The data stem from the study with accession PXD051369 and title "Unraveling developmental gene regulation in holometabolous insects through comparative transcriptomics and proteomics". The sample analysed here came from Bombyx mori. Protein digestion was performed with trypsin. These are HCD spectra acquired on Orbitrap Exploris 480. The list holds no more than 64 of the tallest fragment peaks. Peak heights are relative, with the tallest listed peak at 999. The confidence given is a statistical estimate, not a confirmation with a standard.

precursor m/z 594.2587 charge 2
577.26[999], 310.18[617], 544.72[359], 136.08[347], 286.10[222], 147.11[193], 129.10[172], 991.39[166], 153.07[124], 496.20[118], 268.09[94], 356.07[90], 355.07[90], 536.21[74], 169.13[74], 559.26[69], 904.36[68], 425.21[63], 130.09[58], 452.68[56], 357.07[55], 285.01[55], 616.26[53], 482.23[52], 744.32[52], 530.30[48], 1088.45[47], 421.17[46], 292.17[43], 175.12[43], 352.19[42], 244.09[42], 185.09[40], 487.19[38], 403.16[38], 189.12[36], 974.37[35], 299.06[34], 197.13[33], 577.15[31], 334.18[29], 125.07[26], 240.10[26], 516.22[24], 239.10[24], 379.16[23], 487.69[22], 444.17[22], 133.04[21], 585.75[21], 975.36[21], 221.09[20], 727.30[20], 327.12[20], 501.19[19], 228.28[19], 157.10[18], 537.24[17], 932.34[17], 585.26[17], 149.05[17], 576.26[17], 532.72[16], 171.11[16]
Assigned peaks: 175.12 is y1 +R, 616.26 is y4 +SH[Carbamidomethyl]C[Carbamidomethyl], 744.32 is y5 +Q, 904.36 is y6 +C[Carbamidomethyl], 452.68 is y6 2+, 991.39 is y7 +S, 496.20 is y7 2+, 1088.45 is y8 +P, 544.72 is y8 2+, 197.13 is b2 +VP, 727.30 is y5-NH3, 444.17 is y6-NH3 2+, 974.37 is y7-NH3, 487.19 is y7-H2O 2+, 487.69 is y7-NH3 2+, 536.21 is y8-NH3 2+, 169.13 is a2, 585.26 is precursor-H2O 2+, 585.75 is precursor-NH3 2+, 133.04 is imm(C(cam))
Call: VPSC[Carbamidomethyl]QSH[Carbamidomethyl]C[Carbamidomethyl]R
How sure: 0.75
Observed mass: 1186.503 Da